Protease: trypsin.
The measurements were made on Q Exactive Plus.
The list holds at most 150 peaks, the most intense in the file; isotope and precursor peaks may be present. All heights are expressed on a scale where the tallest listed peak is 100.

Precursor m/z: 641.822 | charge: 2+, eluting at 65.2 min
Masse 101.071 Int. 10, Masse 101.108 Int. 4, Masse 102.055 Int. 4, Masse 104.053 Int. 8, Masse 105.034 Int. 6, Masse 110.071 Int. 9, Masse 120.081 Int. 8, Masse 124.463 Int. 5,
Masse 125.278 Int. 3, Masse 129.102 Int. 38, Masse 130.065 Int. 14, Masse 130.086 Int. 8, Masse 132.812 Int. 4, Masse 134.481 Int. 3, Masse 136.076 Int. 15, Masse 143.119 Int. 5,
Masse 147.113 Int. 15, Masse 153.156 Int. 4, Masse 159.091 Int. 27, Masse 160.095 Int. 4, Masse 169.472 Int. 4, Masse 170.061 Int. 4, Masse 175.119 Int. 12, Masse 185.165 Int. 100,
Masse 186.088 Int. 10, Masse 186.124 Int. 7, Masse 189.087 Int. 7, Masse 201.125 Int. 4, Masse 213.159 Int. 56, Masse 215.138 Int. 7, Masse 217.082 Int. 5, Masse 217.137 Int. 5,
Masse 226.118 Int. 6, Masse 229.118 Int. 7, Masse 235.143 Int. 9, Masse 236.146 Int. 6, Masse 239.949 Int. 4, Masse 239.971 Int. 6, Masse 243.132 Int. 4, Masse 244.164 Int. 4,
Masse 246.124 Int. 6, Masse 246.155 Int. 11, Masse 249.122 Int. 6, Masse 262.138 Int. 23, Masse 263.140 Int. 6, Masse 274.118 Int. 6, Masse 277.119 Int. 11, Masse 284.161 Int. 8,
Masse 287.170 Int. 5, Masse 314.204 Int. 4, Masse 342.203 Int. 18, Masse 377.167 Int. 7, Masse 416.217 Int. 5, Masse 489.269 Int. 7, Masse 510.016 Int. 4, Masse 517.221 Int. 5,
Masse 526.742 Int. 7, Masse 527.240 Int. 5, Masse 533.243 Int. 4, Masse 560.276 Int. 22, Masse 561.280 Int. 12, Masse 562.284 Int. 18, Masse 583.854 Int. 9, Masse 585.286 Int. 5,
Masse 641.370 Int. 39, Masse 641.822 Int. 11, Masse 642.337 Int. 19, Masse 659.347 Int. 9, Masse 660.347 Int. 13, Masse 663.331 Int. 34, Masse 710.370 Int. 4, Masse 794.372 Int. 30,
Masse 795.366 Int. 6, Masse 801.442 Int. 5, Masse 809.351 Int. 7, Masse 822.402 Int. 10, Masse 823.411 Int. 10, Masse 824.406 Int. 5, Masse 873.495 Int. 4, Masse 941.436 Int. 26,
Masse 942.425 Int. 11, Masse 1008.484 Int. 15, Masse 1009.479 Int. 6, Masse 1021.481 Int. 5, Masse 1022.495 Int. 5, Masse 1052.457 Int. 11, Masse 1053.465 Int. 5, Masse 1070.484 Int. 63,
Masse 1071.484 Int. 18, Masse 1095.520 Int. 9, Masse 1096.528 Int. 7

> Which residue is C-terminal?
Lysine (K).

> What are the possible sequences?
LVEFMTGKDDK [0.99]

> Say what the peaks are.
185.165 a2
1070.484 y9
213.159 b2
129.102 y1-H2O
663.331 y6
794.372 y7
941.436 y8
262.138 y2
1071.484 y9 isotope
562.284 y5
342.203 b3
147.113 y1
641.822 parent++
277.119 internal-EF
120.081 Imm-F
130.086 y1-NH3
104.053 Imm-M
526.742 y9-H2O++
186.124 internal-GK
229.118 internal-VE
377.167 y3
489.269 b4
263.140 y2 isotope
249.122 internal-EF-CO
287.170 internal-TGK
585.286 y10++
527.240 y9-H2O++ isotope
314.204 a3
201.125 internal-VE-CO
102.055 Imm-E
101.108 Imm-K

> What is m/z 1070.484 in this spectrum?
m/z 1070.484 represents y9, namely the last 9 residues (EFMTGKDDK), charge 1+.

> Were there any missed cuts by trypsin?
Missed after K8; count 1.

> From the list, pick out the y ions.
y1, y2, y3, y5, y6, y7, y8, y9 and y10.